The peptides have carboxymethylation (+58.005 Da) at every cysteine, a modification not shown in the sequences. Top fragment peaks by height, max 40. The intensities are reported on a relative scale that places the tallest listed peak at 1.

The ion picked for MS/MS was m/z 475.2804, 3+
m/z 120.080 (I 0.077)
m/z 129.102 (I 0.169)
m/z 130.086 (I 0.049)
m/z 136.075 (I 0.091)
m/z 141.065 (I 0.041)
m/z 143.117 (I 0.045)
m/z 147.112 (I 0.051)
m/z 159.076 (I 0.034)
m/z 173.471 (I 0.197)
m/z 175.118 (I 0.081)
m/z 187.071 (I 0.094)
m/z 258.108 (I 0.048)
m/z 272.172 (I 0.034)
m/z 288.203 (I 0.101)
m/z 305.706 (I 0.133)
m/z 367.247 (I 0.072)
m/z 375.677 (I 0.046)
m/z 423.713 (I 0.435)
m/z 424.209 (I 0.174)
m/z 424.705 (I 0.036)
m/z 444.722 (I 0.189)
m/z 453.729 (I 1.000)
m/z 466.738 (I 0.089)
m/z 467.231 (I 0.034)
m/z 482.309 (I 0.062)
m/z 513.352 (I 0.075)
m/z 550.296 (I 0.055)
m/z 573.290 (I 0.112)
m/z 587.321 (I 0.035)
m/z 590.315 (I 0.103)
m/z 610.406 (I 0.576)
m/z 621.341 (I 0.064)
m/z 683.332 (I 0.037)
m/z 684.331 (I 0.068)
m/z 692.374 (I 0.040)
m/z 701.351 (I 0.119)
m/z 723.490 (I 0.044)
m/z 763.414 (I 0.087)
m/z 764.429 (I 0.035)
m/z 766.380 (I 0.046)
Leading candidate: KLDSEQLPLRPK
Certainty: 0.90
Mods: none | Monoisotopic mass: 1422.8195 Da | Intensity explained: 29% | Bonds covered: 5 of 11 | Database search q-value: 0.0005 | Species: Homo sapiens | Peptide ends: one end was not made by the enzyme | Order not shown by the fragments: K1-E5, L9-P11
Peaks accounted for:
* 610.41 = y5
* 129.10 = y1-H2O
* 305.71 = y5++
* 701.35 = b6
* 573.29 = b5
* 513.35 = y4
* 367.25 = int PLR
* 147.11 = y1
* 130.09 = y1-NH3
* 723.49 = y6
* 683.33 = b6-H2O

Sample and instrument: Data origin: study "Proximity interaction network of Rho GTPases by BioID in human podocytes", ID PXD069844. Sample from Homo sapiens. Protease for the digest: trypsin. The instrument was Orbitrap Fusion.